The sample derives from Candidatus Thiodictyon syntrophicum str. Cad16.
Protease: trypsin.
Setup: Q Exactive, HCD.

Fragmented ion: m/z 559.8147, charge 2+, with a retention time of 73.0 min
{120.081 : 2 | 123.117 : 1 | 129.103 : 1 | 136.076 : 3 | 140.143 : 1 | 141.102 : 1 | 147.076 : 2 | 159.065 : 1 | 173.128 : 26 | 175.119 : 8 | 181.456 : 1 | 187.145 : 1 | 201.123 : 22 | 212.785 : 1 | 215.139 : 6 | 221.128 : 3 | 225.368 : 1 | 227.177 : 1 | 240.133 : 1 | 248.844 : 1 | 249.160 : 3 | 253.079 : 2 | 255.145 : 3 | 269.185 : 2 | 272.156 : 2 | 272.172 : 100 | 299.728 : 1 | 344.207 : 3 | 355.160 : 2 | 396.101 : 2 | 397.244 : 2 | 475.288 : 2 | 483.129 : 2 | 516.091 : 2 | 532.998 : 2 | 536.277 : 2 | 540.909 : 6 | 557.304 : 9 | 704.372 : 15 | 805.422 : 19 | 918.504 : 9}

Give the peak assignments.
175.119 y1
272.172 y2
557.304 y5
704.372 y6
805.422 y7
918.504 y8
201.123 b2
255.145 y2-NH3
397.244 b4-H2O
173.128 a2
187.145 internal IT-CO
215.139 internal IT
227.177 internal LI
120.081 immonium F

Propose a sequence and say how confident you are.
SLITFGIDPR
Confidence: 0.99

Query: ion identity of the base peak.
mz=272.172; ion=y2; description=the last 2 residues (PR), charge 1+

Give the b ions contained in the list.
b2.

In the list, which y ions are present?
y1, y2, y5, y6, y7 and y8.